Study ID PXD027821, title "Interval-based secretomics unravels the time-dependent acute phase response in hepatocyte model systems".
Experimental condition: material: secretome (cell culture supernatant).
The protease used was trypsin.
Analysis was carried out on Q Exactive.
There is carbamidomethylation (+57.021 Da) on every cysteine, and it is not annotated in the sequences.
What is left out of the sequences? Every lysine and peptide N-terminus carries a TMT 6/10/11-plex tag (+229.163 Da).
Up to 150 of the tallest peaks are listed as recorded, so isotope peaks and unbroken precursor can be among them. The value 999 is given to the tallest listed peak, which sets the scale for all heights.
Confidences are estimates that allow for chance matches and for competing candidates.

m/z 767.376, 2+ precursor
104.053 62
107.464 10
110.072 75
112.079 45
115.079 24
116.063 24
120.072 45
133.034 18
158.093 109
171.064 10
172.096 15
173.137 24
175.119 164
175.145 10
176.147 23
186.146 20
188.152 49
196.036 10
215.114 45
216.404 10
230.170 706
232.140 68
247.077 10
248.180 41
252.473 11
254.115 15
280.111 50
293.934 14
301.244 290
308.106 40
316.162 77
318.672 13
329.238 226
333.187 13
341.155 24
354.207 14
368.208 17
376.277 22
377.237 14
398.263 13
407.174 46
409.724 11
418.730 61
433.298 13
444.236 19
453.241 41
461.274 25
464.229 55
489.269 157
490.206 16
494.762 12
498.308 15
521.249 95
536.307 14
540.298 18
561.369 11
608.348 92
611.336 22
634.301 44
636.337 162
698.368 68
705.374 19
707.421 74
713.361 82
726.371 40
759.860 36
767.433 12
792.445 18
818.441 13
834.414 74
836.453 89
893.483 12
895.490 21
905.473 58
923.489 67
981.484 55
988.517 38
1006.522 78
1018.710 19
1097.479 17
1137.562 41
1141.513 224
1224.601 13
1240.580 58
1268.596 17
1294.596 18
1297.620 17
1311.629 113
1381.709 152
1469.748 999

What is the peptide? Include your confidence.
1. VCFVTSM[+15.9949]MTGR | 0.95

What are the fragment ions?
175.119	y1
232.140	y2
333.187	y3
464.229	y4
329.238	b1
489.269	b2
636.337	b3
836.453	b5
923.489	b6
158.093	y1-NH3
215.114	y2-NH3
316.162	y3-NH3
634.301	y6-CH4SO
834.414	y8-CH4SO
981.484	y9-CH4SO
1141.513	y10-CH4SO
818.441	b5-H2O
905.473	b6-H2O
1006.522	b7-CH4SO
1137.562	b8-CH4SO
301.244	a1
461.274	a2
608.348	a3
895.490	a6
407.174	CFV internal
104.053	imm. M
230.170	tag ion